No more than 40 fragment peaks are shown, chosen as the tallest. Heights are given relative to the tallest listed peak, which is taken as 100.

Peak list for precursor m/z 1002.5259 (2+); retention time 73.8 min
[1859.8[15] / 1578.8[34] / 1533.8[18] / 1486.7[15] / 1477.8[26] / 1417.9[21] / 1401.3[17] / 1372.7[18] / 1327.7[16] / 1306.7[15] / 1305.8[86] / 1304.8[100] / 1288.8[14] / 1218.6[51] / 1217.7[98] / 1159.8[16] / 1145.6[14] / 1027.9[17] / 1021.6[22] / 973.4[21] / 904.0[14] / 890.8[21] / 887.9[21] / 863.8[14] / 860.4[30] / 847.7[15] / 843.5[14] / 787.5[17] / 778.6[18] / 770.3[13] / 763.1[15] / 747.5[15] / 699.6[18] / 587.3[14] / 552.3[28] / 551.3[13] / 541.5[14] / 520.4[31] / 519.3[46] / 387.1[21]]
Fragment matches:
| m/z | ion |
|---|---|
| 519.3 | y_4 |
| 860.4 | y_7 |
| 973.4 | y_8 |
| 1217.7 | y_10 |
| 1304.8 | y_11 |
| 1417.9 | y_12 |
| 587.3 | b_6 |
| 787.5 | b_8 |
| 1372.7 | b_13 |
| 843.5 | y_7-NH3 |
| 770.3 | b_8-NH3 |
| 1218.6 | y_10 iso1 |
| 1305.8 | y_11 iso1 |
Proposed peptides:
#1 SIN(deam)GVDISPFINNLPFQK: 65%
#2 other: 35%
Precursor neutral mass: 2003.037 Da

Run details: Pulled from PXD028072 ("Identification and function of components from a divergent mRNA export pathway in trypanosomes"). Species of origin: Trypanosoma cruzi Dm28c. The sample: strain: Dm28c; treatment: pull-down bait TceIF4AIII. The peptides come from proteins digested with trypsin. MS/MS acquired on LTQ Orbitrap XL ETD. Fragments were measured at unit resolution, so match them within 0.5 m/z.